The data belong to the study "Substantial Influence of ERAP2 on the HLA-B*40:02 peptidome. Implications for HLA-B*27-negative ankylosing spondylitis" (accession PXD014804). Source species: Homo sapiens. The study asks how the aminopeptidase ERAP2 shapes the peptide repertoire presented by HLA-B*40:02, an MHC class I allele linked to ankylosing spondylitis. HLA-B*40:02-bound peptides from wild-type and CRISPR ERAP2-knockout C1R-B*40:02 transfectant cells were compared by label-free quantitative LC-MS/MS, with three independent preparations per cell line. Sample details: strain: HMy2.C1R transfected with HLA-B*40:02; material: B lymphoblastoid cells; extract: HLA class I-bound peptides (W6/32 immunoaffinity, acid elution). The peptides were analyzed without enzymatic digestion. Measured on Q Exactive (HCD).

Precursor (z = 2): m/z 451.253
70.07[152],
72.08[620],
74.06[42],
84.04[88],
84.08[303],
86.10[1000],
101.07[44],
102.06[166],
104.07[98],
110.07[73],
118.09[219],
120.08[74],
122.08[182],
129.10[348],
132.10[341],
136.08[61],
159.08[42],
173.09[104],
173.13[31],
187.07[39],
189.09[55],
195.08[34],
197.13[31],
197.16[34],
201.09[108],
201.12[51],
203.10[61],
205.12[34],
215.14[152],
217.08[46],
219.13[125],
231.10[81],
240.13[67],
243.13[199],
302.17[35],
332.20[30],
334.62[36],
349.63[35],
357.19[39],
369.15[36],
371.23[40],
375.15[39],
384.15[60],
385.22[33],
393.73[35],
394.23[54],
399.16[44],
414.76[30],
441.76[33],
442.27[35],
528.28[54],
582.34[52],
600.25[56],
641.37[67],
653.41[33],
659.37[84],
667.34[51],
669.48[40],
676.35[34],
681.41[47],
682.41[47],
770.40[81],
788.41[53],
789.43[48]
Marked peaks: y1 +I = 132.10, y5 = 659.37, y6 +E = 788.41, b2 +LE = 243.13, b4 +RE = 528.28, b5 +L = 641.37, b6 +E = 770.40, a2 = 215.14, immonium E-H2O = 84.04, immonium L/I = 86.10, immonium E = 102.06
Leading candidate: LERELEI (0.65); else LEKAQAEL (0.05)
Measured neutral mass: 900.491 Da